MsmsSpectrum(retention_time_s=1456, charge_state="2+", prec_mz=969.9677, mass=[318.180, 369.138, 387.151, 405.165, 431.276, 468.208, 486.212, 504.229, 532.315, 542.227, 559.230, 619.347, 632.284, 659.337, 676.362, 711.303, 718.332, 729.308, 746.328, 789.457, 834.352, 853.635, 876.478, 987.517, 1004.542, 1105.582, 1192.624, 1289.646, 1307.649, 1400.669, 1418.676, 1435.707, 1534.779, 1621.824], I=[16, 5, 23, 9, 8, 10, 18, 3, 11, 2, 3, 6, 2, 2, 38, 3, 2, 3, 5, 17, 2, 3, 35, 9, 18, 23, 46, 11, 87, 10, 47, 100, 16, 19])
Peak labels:
mz,ion
318.180,y3 +GNK
532.315,y5 +TI
619.347,y6 +S
676.362,y7 +G
789.457,y8 +L
876.478,y9 +S
1004.542,y10 +Q
1105.582,y11 +T
1192.624,y12 +S
1307.649,y13 +D
1435.707,y14 +Q
1534.779,y15 +V
1621.824,y16 +S
405.165,b4
504.229,b5 +V
632.284,b6 +Q
834.352,b8 +DS
659.337,y7-NH3
987.517,y10-NH3
1289.646,y13-H2O
1418.676,y14-NH3
387.151,b4-H2O
486.212,b5-H2O
729.308,b7-H2O
Rank 1: STESVQDSTQSLGSTIGNK
ID confidence: confident, 99%
Could also be: none in contention
Calculated monoisotopic mass: 1937.9178 Da
Error: +1.6 ppm
Share of listed intensity explained: 92%
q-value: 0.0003
Neutral mass: 1937.921 Da
Order not shown by the fragments: S1-E3, T15-I16, G17-K19

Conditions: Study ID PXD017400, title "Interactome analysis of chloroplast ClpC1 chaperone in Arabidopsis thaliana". Sample from Arabidopsis thaliana. Sample conditions: material: rosette leaf, StrepTactin affinity eluate. The proteins underwent trypsin digestion. Measured on Q Exactive.